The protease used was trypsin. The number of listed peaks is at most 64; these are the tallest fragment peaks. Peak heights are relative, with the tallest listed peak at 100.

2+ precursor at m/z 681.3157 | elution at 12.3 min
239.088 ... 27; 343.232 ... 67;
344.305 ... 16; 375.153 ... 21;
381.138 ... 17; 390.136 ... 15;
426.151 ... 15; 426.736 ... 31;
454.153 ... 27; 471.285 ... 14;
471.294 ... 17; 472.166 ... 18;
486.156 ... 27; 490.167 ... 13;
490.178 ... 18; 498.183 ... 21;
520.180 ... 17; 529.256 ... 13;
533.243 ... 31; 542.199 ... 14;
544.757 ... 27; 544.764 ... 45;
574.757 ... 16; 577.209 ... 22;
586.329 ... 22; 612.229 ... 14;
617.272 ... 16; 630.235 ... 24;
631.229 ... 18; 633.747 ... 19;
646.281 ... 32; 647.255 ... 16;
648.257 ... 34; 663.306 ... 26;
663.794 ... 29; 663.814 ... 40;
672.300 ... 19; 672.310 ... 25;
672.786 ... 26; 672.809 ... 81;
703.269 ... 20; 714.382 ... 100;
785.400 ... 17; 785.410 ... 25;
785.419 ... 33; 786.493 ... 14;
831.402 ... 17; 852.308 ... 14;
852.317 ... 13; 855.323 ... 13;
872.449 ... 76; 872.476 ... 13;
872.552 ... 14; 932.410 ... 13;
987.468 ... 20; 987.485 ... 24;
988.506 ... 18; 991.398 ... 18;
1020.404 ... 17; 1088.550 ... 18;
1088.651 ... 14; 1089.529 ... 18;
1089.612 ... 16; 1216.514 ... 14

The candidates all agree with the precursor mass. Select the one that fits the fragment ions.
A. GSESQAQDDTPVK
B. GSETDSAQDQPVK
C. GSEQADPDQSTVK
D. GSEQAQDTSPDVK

Option B: GSETDSAQDQPVK.

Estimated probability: 99%
Fragment ions: 343.232 is y3; 471.294 is y4; 586.329 is y5; 714.382 is y6; 785.419 is y7; 872.449 is y8; 987.468 is y9; 544.764 is y10 2+; 375.153 is b4; 490.178 is b5; 577.209 is b6; 648.257 is b7; 472.166 is b5-H2O; 630.235 is b7-H2O; 672.310 is prec-H2O 2+; 672.809 is prec-NH3 2+